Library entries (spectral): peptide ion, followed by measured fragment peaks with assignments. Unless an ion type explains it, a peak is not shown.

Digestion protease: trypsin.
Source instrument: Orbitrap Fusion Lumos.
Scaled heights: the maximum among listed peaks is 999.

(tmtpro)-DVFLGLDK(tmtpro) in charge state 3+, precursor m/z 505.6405
120.081 242 immonium F
305.215 90 whole tag
420.240 387 b1+
451.320 476 y1+
491.316 120 a2+
519.309 687 b2+
566.346 790 y2+
638.380 169 a3+
666.377 999 b3+
679.431 66 y3+
736.452 217 y4+
751.469 45 a4+
779.462 106 b4+
836.481 257 b5+
Conf.: 0.99

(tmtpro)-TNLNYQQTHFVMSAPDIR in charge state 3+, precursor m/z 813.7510
110.071 160 immonium H
136.075 65 immonium Y
175.119 119 y1+
213.086 29 PD internal
239.113 37 TH internal
257.139 29 HF-CO internal
271.176 38 y2-NH3+
285.134 30 HF internal
288.202 999 y2+
292.129 44 YQ internal
305.214 24 whole tag
386.181 33 THF internal
406.262 56 b1+
483.254 72 y4-NH3+
500.281 63 y4+
520.306 115 b2+
571.317 60 y5+
586.796 28 y10++
633.388 168 b3+
658.349 114 y6+
693.858 64 b9-H2O++
702.861 140 b9++
747.430 339 b4+
776.396 148 b10++
789.391 226 y7+
825.930 101 b11++
882.499 58 a5+
888.459 315 y8+
910.492 162 b5+
925.964 39 b13-H2O++
961.479 31 b14-H2O++
1035.526 339 y9+
1038.553 120 b6+
1076.529 27 b16++
1077.024 68 b16++ iso1
1138.620 26 a7+
1166.617 72 b7+
1172.586 143 y10+
1249.648 37 b8-H2O+
1250.643 44 b8-H2O+ iso1
1267.657 95 b8+
1273.635 90 y11+
1401.682 61 y12+
1529.762 31 y13+
Conf.: 0.99